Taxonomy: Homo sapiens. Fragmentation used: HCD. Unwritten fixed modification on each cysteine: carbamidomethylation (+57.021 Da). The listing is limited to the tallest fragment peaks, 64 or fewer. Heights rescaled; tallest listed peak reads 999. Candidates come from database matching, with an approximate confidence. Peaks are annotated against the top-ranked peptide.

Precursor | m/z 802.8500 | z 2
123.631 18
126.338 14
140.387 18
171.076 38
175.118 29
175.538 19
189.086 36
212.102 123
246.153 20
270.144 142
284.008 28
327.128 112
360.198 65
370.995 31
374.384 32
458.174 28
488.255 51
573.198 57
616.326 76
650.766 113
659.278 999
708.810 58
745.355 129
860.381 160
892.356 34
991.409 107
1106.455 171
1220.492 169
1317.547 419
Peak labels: 171.08 b2-H2O | 175.12 y1 | 189.09 b2 | 212.10 internal-PN | 246.15 y2 | 270.14 b3-H2O | 327.13 internal-PND | 360.20 y3 | 488.26 y4 | 573.20 internal-PNDMD | 650.77 y11-NH3^2 | 659.28 y11^2 | 708.81 y12^2 | 745.36 y6 | 860.38 y7 | 1106.46 y9 | 1220.49 y10 | 1317.55 y11
Possible peptides:
- TSVPNDMDEQQNAR: secure
Modifications: none; Formula: C62H101N21O27S; Monoisotopic mass: 1603.6896 Da; Matched intensity: 88%; Protein: F-box only protein 30 (FBXO30, Q8TB52); Location: 212-225; Observed mass: 1603.685 Da; Residues the ladder does not order: T1-S2, D6-M7, E9-Q10